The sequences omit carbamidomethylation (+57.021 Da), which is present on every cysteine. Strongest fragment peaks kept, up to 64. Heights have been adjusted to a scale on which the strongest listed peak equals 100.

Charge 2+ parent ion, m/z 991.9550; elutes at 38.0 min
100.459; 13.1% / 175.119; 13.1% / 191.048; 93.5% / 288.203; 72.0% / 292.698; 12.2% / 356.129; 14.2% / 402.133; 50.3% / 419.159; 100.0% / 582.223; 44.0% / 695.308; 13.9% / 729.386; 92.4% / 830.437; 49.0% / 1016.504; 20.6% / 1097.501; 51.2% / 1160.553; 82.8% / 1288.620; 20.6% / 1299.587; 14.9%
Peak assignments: {"y1": 175.119, "b1": 191.048, "y2": 288.203, "b3": 419.159, "b4": 582.223, "b5": 695.308, "y6": 729.386, "y7": 830.437, "y9": 1016.504, "y11": 1160.553, "y12": 1288.620}
Best hit: [Carbamyl]-M[Oxidation]LDYLQGSGETPQTDIR [90%]
Modified residues: carbamylation on the N-terminus and oxidation on M1
Precursor error: -4.9 ppm
Explained intensity: 79%
Protein: Neutral alpha-glucosidase AB (Ganab, Q8BHN3)
Residues: 338-354
Species: Mus musculus
Stretches of unproven order: L2-D3, G7-S8, G9-E10, P12-D15

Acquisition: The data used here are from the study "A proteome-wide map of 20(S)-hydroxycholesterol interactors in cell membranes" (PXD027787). Sample origin: Mus musculus. Biotinylated probe pulldowns from NIH3T3 cell lysates; on-bead reduction, alkylation and trypsin digestion; C18 stage-tip desalting; TMT6/TMT10 labelling or label-free; Orbitrap Eclipse with real-time search and Q Exactive HF. The sample: strain: NIH3T3; material: cell lysate; extract: biotinylated 20(S)-hydroxycholesterol probe pulldown. Protease used: trypsin. Note that fragmentation was by HCD.